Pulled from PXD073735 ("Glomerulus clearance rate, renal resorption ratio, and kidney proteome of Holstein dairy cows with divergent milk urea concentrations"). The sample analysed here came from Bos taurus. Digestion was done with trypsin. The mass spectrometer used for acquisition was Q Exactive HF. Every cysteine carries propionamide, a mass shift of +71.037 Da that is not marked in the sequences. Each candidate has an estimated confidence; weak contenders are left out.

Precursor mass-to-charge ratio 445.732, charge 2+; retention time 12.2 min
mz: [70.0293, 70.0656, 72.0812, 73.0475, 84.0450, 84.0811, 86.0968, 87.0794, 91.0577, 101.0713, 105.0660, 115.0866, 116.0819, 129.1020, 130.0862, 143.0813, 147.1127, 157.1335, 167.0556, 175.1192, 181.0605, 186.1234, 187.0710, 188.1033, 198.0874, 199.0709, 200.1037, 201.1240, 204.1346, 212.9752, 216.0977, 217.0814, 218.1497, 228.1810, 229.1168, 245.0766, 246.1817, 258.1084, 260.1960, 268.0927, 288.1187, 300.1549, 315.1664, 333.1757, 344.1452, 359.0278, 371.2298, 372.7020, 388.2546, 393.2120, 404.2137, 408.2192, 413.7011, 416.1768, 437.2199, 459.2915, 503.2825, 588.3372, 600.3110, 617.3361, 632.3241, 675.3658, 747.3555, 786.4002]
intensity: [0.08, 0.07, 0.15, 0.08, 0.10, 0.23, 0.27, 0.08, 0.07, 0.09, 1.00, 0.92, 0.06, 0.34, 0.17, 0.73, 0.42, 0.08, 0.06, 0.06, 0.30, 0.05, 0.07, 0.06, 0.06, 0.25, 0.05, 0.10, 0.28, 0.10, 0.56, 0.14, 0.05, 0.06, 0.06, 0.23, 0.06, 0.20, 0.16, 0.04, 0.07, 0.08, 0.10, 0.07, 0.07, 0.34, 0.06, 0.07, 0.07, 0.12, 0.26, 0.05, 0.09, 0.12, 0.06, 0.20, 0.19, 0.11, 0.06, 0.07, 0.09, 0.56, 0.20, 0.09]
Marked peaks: 147.1127 -> y1, 260.1960 -> y2, 388.2546 -> y3, 459.2915 -> y4, 588.3372 -> y5, 675.3658 -> y6, 216.0977 -> b2, 129.1020 -> y1-H2O, 130.0862 -> y1-NH3, 371.2298 -> y3-NH3, 786.4002 -> y7-NH3, 393.2120 -> y7-H2O++, 198.0874 -> b2-H2O, 199.0709 -> b2-NH3, 188.1033 -> a2, 437.2199 -> precursor-NH3++, 288.1187 -> internal-SEA, 416.1768 -> internal-QSEA, 84.0450 -> Imm-E-H2O, 84.0811 -> Imm-K-NH3, 86.0968 -> Imm-L/I, 101.0713 -> Imm-Q
Match: SQSEAQLK (prob. 99%)
Formula: C36H63N11O15
Protein: Short/branched chain specific acyl-CoA dehydrogenase, mitochondrial (ACADSB, Q5EAD4)
Species: Bos taurus
Cleavage: one end was not made by the enzyme